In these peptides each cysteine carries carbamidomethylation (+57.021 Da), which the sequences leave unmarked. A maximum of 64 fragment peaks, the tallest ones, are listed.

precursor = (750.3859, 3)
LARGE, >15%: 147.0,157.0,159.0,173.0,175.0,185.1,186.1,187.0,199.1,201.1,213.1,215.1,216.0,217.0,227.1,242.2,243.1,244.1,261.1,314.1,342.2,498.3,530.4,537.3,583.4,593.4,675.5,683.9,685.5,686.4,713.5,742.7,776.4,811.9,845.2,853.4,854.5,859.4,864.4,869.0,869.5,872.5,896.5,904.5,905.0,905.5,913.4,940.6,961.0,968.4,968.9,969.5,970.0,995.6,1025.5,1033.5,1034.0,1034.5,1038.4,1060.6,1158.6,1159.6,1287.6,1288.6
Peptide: IAQGAANGINFLHENHHIHR
Confidence: 90%
Modified residues: none; Molecular formula: C98H149N35O27; Theoretical neutral mass: 2248.1362 Da; Precursor mass error: -0.2 ppm; Bonds covered: 8 of 19; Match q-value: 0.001; From protein: Interleukin-1 receptor-associated kinase 4 (IRAK4, Q9NWZ3); Protein's organism: Homo sapiens; Observed mass: 2248.136 Da
Marked peaks: 175.0 -> y1, 213.1 -> y3++, 869.5 -> y14++, 905.0 -> y15++, 940.6 -> y16++, 968.9 -> y17++, 1033.5 -> y18++, 185.1 -> b2, 776.4 -> b15++, 1038.4 -> b19++, 342.2 -> a4 or b8++

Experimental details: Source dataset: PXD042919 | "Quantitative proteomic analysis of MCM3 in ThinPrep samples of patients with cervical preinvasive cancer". The specimen is from Homo sapiens. Experimental condition: material: cervical cytology cells (ThinPrep liquid-based sample); method: Orbitrap Fusion, DDA. The sample was digested using trypsin. Expect fragment mass errors of up to 0.5 m/z.